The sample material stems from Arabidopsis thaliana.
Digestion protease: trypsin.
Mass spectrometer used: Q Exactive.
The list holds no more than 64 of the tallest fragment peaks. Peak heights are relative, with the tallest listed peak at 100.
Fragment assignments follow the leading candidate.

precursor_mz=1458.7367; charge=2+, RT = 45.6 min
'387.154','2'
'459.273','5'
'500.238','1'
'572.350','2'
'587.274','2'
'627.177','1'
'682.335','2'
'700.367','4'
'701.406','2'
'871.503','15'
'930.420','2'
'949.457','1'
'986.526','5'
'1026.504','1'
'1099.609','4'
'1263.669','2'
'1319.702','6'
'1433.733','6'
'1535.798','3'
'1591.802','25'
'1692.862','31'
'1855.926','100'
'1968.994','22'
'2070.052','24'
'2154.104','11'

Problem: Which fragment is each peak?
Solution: {"y(4)": 459.273, "y(5) +I": 572.350, "y(6) +E": 701.406, "y(8) +GL": 871.503, "y(9) +D": 986.526, "y(10) +L": 1099.609, "y(12) +GY": 1319.702, "y(13) +N": 1433.733, "y(15) +GT": 1591.802, "y(16) +T": 1692.862, "y(17) +Y": 1855.926, "y(18) +I": 1968.994, "y(19) +T": 2070.052, "b(5)": 587.274, "y(19)-H2O++": 1026.504, "b(6)-H2O": 682.335, "b(8)-H2O": 930.420, "internal-EEQ": 387.154, "internal-EEQI": 500.238}

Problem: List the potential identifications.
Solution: TVEEQIM[Oxidation]TIYTGTNGYLDGLEIGQVR (90%)

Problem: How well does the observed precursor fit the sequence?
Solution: The calculated value is m/z 1458.7184, and the resulting error is +12.5 ppm.